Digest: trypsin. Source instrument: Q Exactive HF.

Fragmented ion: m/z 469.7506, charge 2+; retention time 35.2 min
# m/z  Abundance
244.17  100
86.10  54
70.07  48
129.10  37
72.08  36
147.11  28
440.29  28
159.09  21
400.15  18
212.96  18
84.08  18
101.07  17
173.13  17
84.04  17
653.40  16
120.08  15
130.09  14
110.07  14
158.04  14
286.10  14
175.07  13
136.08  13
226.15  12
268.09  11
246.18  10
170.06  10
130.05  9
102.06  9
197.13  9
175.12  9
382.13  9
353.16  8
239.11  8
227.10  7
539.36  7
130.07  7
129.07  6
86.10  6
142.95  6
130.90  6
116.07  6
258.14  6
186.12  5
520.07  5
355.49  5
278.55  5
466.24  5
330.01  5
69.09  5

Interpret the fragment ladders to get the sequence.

Neutral precursor mass: 937.487 Da, from m/z 469.7506 at charge 2+.

We read the y series from the C-terminus, starting from water plus a proton (19.018):
y1 147.11: +128.09 = K
y2 244.17: +97.06 = P
y4 440.29: +196.12 = perhaps P + V (order unknown)
y5 539.36: +99.07 = V
y6 653.40: +114.04 = N
Subtracting the last y ion from MH+: 285.09 = residues left unassigned

The b series goes from the N-terminus, and its starting value is a proton (1.007):
b1 158.04: +157.03 = E with the terminal +27.99
b2 286.10: +128.06 = Q
b3 400.15: +114.05 = N

Sequence with mass gaps: (fo)-EQNV[196.12 Da]PK.

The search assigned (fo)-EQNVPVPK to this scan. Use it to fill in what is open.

196.12 Da is PV, whose residues add up to 196.121.
The peptide's calculated mass is 937.487 Da.

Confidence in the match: very likely, 90%
Peak labels: y2 244.17, P immonium 70.07, y1-H2O 129.10, V immonium 72.08, y1 147.11, y4 440.29, b3 400.15, K-NH3 immonium 84.08, Q immonium 101.07, E-H2O immonium 84.04, y6 653.40, y1-NH3 130.09, b1 158.04, b2 286.10, y2-H2O 226.15, b2-H2O 268.09, a1 130.05, E immonium 102.06, int. VP 197.13, b3-H2O 382.13, y5 539.36